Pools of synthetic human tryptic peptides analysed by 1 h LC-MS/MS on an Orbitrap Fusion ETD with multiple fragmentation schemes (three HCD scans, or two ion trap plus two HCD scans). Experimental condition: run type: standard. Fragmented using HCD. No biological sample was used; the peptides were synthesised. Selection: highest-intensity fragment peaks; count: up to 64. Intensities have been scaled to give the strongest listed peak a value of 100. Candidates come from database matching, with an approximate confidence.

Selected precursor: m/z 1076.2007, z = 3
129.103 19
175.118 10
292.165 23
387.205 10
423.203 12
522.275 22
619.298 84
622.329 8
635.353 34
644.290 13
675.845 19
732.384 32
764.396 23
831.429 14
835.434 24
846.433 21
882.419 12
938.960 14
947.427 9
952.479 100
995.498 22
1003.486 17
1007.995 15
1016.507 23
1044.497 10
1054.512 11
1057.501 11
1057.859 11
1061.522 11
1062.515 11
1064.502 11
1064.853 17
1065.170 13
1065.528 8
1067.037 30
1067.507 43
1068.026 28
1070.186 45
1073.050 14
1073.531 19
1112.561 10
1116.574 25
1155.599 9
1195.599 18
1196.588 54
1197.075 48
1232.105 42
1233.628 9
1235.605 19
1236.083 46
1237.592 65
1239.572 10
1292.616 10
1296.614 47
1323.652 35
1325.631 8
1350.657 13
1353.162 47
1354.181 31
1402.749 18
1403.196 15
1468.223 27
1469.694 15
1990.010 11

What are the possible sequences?
YKMVIEAC[Carbamidomethyl]SLQPDIDILPHGDQTQIGER
Match confidence: 99%

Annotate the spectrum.
175.12  y1+
292.17  b2+
423.20  b3+
522.28  b4+
619.30  y11++
635.35  b5+
675.85  y12++
732.38  y13++
764.40  b6+
831.43  y7+
835.43  b7+
846.43  y15++
882.42  b15++
938.96  b16++
952.48  y17++
995.50  b17++
1003.49  y9+
1008.00  y18-NH3++
1016.51  y18++
1064.50  b9-H2O+
1070.19  precursor-H2O+++
1073.05  y19++
1112.56  b19++
1116.57  y20++
1195.60  b10+
1196.59  y21++
1232.11  y22++
1237.59  y11+
1296.61  y23++
1323.65  b11+
1350.66  y12+
1353.16  y24++
1468.22  y26++
1990.01  b17+

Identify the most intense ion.
Ion: y17++. m/z: 952.479. Corresponds to the last 17 residues (PDIDILPHGDQTQIGER), charge 2+.

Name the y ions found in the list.
y1, y7, y9, y11, y12, y13, y15, y17, y18, y19, y20, y21, y22, y23, y24 and y26.

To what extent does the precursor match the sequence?
Computed m/z 1076.2006, giving +0.1 ppm error.